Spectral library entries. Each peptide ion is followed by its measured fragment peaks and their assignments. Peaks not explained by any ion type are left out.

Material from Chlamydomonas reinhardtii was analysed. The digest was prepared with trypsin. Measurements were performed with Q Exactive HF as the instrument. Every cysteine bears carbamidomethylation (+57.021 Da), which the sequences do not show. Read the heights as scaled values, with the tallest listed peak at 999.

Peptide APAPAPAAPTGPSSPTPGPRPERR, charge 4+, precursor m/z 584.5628
169.0978 231 b2+
175.1196 279 y1+
240.1350 247 b3+
337.1897 228 b4+
408.2290 220 b5+
482.7769 125 y8++
576.3196 466 b7+
581.8292 999 y10++
625.3397 442 y11++
647.3530 740 b8+
668.8593 415 y12++
708.8652 119 y13-NH3++
717.3863 559 y13++
737.3874 140 y14-NH3++
745.8951 399 y14++
787.4099 237 y15-H2O++
844.9415 352 y16++
P(correct): 0.99

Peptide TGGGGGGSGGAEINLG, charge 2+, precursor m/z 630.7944
189.1234 59 y2+
200.1392 88 int(IN-CO)
228.1341 118 int(IN)
286.1421 26 y3-NH3+
315.1286 26 int(GGAE)
369.1516 66 b6-H2O+
399.2218 31 y4-NH3+
426.1721 97 b7-H2O+
444.1806 27 b7+
513.2053 87 b8-H2O+
531.2139 40 b8+
570.2256 126 b9-H2O+
588.2349 27 b9+
627.2480 217 b10-H2O+
645.2560 110 b10+
698.2842 398 b11-H2O+
716.2938 252 b11+
817.3391 77 a12+
827.3257 740 b12-H2O+
845.3364 999 b12+
930.4280 53 a13+
940.4088 217 b13-H2O+
958.4199 267 b13+
1054.4457 135 b14-H2O+
1072.4645 185 b14+
P(correct): 0.99